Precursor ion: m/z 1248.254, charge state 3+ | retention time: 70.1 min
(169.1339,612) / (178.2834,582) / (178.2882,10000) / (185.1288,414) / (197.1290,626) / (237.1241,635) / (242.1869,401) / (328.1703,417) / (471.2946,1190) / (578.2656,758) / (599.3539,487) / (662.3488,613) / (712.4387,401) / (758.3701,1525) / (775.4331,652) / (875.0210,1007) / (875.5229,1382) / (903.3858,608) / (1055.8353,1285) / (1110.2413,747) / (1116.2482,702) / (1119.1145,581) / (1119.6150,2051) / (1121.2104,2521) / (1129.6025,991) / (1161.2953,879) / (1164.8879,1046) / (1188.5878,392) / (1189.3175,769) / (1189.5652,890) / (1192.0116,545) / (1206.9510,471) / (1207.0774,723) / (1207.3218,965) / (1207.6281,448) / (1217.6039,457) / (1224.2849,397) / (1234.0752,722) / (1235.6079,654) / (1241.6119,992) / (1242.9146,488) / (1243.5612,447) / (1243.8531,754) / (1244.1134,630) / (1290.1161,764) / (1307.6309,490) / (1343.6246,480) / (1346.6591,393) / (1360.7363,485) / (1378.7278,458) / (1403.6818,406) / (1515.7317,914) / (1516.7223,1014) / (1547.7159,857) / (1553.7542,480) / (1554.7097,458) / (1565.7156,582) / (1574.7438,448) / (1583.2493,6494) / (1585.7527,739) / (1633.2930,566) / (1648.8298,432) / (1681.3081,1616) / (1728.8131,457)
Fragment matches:
m/z 471.29: y5
m/z 599.35: y6 +Q
m/z 712.44: y7 +I
m/z 1360.74: y12
m/z 1290.12: y24^2
m/z 1346.66: y25^2 +I
m/z 1403.68: y26^2 +N
m/z 1583.25: y29^2 +PMM
m/z 1681.31: y31^2 +PV
m/z 1121.21: y31^3
m/z 1164.89: y32^3 +M
m/z 578.27: b5
m/z 1192.01: b22^2
m/z 1574.74: y29-NH3^2
m/z 328.17: int. MPV
Proposed peptide: YSMPVPMMNIINGGEHADN(-17.03)NVDIQEFMIQPVGAK, 10%; or YSMPVPMMNIINGGEHADNN(-17.03)VDIQEFMIQPVGAK, 10%; or YSMPVPMMNIIN(-17.03)GGEHADNNVDIQEFMIQPVGAK, 10%; or something unlisted, 70%
Measured neutral mass: 3741.740 Da

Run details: The sample under study is from Escherichia coli. Conditions of this sample: fraction: peptide SEC fraction 5. Protein digestion was performed with trypsin. Recorded with HCD fragmentation (instrument: Orbitrap Fusion Lumos).